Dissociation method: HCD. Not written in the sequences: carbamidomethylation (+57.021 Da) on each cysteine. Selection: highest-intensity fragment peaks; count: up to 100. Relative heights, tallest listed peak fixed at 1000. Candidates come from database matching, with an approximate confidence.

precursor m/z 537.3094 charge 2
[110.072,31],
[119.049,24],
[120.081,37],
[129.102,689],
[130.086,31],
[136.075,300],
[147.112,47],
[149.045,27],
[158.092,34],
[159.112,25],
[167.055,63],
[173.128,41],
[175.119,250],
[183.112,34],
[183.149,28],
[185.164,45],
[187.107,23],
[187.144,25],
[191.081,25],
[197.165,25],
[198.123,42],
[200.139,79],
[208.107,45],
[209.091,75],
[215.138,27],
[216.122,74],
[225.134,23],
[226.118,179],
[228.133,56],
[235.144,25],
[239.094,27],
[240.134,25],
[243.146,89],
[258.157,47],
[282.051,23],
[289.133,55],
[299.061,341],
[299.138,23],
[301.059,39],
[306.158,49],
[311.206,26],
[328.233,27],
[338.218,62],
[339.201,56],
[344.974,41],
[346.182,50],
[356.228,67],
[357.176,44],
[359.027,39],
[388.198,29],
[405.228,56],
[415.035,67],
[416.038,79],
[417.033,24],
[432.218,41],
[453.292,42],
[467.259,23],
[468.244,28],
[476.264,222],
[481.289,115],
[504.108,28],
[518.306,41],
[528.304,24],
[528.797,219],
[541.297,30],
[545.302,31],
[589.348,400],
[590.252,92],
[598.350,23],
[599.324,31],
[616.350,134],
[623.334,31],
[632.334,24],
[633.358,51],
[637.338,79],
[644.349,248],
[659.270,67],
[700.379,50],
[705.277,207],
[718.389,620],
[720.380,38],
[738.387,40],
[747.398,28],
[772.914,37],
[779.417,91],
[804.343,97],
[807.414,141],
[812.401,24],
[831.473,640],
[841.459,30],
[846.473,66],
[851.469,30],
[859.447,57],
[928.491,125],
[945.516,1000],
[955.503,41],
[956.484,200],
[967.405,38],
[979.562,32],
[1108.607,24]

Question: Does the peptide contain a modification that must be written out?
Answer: No, there is none to report.

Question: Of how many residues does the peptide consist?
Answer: Residue count: 9.

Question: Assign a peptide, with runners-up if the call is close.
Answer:
1) KNIELAVMR (0.99)

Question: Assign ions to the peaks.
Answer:
175.119: y1
306.158: y2
405.228: y3
476.264: y4
589.348: y5
718.389: y6
831.473: y7
945.516: y8
243.146: b2
356.228: b3
598.350: b5
158.092: y1-NH3
289.133: y2-NH3
388.198: y3-NH3
700.379: y6-H2O
928.491: y8-NH3
225.134: b2-H2O
226.118: b2-NH3
338.218: b3-H2O
339.201: b3-NH3
467.259: b4-H2O
468.244: b4-NH3
328.233: a3
528.304: precursor-H2O 2+
528.797: precursor-NH3 2+
200.139: int. NI-CO
228.133: int. NI
357.176: int. NIE

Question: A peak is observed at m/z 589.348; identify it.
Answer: The identity of the m/z 589.348 peak is y5: the last 5 residues (LAVMR), charge 1+.